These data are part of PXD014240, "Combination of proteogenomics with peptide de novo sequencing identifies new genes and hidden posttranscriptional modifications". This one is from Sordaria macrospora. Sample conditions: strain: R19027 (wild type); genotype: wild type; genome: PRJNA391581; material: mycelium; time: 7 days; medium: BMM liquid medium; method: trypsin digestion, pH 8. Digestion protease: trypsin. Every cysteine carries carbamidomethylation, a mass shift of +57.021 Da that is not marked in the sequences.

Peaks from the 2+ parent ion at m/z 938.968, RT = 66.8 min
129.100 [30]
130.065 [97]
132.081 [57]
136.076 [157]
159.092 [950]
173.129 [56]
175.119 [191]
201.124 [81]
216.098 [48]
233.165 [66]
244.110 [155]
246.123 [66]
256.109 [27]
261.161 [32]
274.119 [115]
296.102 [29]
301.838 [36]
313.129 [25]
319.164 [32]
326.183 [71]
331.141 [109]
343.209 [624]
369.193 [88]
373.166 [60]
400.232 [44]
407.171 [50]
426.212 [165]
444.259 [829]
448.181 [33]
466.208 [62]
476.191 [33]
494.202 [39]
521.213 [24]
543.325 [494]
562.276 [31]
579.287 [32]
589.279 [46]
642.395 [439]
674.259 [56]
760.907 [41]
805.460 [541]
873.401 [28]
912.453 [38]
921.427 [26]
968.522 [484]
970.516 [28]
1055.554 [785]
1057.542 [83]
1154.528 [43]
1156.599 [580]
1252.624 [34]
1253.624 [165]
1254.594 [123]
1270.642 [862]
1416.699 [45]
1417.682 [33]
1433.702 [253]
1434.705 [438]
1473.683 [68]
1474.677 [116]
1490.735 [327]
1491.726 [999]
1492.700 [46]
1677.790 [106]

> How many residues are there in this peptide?
Residues: 16.

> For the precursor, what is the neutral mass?
1875.921 Da, obtained as 2 × (m/z − 1.00728).

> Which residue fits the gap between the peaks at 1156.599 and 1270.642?
It works out to 114.043, which fits asparagine (N) (residue mass 114.043).

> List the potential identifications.
LSWGYNTSYYVVTPAR
Confidence: 0.99

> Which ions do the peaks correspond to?
y1 175.119
y3 343.209
y4 444.259
y5 543.325
y6 642.395
y7 805.460
y8 968.522
y9 1055.554
y10 1156.599
y11 1270.642
y13 1490.735
b2 201.124
y3-NH3 326.183
y11-H2O 1252.624
y11-NH3 1253.624
y12-NH3 1416.699
b3-H2O 369.193
b4-H2O 426.212
b5-H2O 589.279
a2 173.129
internal NT 216.098
internal WG 244.110
internal SW-CO 246.123
internal SW-H2O 256.109
internal SW 274.119
internal SWG-H2O 313.129
internal SWG 331.141
internal WGY 407.171
internal SWGY 494.202
internal WGYN 521.213
imm. Y 136.076
imm. W 159.092